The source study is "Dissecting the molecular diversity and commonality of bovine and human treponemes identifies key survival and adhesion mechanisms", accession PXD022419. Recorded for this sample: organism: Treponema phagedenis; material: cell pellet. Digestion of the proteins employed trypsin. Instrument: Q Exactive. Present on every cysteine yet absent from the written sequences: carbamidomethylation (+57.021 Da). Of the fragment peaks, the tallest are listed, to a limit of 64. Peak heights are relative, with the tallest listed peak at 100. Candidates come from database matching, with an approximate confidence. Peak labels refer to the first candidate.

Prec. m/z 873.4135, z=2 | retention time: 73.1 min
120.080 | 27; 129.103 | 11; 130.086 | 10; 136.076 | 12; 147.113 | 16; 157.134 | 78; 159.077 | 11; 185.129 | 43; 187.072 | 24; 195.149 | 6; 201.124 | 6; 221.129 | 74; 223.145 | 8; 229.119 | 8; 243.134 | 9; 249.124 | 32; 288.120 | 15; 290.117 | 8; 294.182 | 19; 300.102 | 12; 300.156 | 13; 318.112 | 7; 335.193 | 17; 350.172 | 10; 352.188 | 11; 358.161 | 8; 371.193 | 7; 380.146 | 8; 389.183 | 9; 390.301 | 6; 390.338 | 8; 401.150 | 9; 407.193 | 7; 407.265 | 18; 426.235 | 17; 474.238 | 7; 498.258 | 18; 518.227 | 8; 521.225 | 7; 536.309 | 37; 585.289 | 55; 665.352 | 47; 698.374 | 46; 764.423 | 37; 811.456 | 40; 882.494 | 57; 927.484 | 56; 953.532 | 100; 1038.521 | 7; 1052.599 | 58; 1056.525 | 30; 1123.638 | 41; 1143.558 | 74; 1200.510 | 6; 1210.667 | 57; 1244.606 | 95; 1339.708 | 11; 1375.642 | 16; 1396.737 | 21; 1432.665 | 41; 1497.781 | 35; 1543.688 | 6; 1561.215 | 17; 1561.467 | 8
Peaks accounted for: y1 = 147.113, y2 = 294.182, y3 = 407.265, y4 = 536.309, y5 = 665.352, y6 = 764.423, y7 = 927.484, y8 = 1056.525, y9 = 1143.558, y10 = 1244.606, y11 = 1375.642, y12 = 1432.665, b2 = 185.129, b4 = 371.193, y1-H2O = 129.103, y1-NH3 = 130.086, y8-H2O = 1038.521, y13-H2O = 1543.688, a2 = 157.134, EG-CO internal = 159.077, EG internal = 187.072, VE-CO internal = 201.124, VE internal = 229.119, LE internal = 243.134, GMT internal = 290.117, EGM-H2O internal = 300.102, LEG internal = 300.156, EGM internal = 318.112, VEE internal = 358.161, SEY internal = 380.146, EYVE internal = 521.225, imm F = 120.080, imm Y = 136.076
Best match: ALEGMTSEYVEELFK (highly likely, 90%)
PTMs: none
Formula: C78H120N16O27S
Calculated monoisotopic mass: 1744.8230 Da
Error: -6.0 ppm
Share of listed intensity explained: 50%
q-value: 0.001
Source protein: Transcription termination/antitermination protein NusA (nusA, A0A0B7GWF1)